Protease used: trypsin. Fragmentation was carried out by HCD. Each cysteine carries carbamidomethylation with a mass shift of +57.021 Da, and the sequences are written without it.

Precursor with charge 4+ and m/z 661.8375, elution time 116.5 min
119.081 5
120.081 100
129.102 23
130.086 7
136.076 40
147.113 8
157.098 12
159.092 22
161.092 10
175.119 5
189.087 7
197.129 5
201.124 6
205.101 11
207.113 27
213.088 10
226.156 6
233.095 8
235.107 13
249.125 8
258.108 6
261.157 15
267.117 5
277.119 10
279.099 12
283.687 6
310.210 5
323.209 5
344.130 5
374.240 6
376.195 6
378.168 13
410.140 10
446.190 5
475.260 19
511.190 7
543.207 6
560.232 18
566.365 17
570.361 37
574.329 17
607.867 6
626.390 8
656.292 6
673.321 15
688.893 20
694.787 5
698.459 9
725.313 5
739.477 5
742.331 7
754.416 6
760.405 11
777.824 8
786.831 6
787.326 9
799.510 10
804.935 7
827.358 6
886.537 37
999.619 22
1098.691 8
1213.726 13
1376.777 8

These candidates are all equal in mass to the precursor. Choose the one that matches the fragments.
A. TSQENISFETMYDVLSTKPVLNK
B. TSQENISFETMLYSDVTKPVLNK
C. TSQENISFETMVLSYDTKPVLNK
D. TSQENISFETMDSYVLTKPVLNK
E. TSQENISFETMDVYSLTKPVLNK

Answer: A
Matches among the b and y ions: 18 for A, 14 for B, 14 for C, 14 for D and 15 for E.

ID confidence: almost certain
Peak labels: 120.081 F immonium | 129.102 y1-H2O | 130.086 y1-NH3 | 136.076 Y immonium | 147.113 y1 | 161.092 a2 | 189.087 b2 | 197.129 internal PV | 201.124 internal IS | 205.101 internal TM-CO | 207.113 internal SF-CO | 226.156 internal KP | 233.095 internal TM | 235.107 internal SF | 249.125 internal FE-CO | 258.108 internal QE | 261.157 y2 | 277.119 internal FE | 279.099 internal YD | 374.240 y3 | 378.168 internal FET | 410.140 internal MYD | 446.190 b4 | 511.190 internal TMYD | 543.207 b5-NH3 | 560.232 b5 | 570.361 y5 | 656.292 b6-NH3 | 673.321 b6 | 688.893 y12 2+ | 698.459 y6 | 742.331 b7-H2O | 754.416 y13 2+ | 799.510 y7 | 804.935 y14 2+ | 886.537 y8 | 999.619 y9 | 1098.691 y10 | 1213.726 y11 | 1376.777 y12